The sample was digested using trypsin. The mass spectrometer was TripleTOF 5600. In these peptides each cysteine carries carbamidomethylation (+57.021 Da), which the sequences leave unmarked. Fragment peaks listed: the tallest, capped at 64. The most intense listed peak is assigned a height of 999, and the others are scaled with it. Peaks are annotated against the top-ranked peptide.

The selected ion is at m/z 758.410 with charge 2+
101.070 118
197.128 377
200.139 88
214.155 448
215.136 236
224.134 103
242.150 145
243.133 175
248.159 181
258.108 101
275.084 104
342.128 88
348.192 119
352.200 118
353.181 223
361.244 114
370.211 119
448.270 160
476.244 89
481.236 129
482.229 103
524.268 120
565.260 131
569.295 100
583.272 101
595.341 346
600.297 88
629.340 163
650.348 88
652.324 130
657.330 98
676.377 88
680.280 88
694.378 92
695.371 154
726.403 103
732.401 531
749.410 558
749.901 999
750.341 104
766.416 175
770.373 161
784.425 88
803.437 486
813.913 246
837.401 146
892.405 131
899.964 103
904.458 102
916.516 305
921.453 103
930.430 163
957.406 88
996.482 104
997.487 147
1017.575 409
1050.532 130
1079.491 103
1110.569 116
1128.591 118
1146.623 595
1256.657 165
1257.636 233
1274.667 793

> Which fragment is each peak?
248.16 -> y2+ | 361.24 -> y3+ | 448.27 -> y4+ | 595.34 -> y5+ | 732.40 -> y6+ | 803.44 -> y7+ | 916.52 -> y8+ | 1017.58 -> y9+ | 1146.62 -> y10+ | 1274.67 -> y11+ | 694.38 -> y12++ | 242.15 -> b2+ | 370.21 -> b3+ | 600.30 -> b5+ | 784.43 -> b7+ | 1128.59 -> y10-H2O+ | 1256.66 -> y11-H2O+ | 1257.64 -> y11-NH3+ | 352.20 -> b3-H2O+ | 353.18 -> b3-NH3+ | 481.24 -> b4-H2O+ | 482.23 -> b4-NH3+ | 583.27 -> b5-NH3+ | 695.37 -> b6-H2O+ | 766.42 -> b7-H2O+ | 904.46 -> b8-NH3+ | 1050.53 -> b9-H2O+ | 569.30 -> b10-H2O++ | 101.07 -> a1+ | 214.16 -> a2+ | 749.41 -> p-H2O++ | 749.90 -> p-NH3++ | 197.13 -> internal TL-H2O | 215.14 -> internal TL | 258.11 -> internal QE | 348.19 -> internal FSL

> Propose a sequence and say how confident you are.
1. QIQETLAHFSLTK, very high

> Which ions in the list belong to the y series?
y2, y3, y4, y5, y6, y7, y8, y9, y10, y11 and y12.

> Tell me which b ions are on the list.
b2, b3, b5 and b7.

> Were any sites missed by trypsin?
Zero missed sites.

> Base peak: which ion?
Peak m/z 749.901 -> p-NH3++: the whole peptide after loss of ammonia.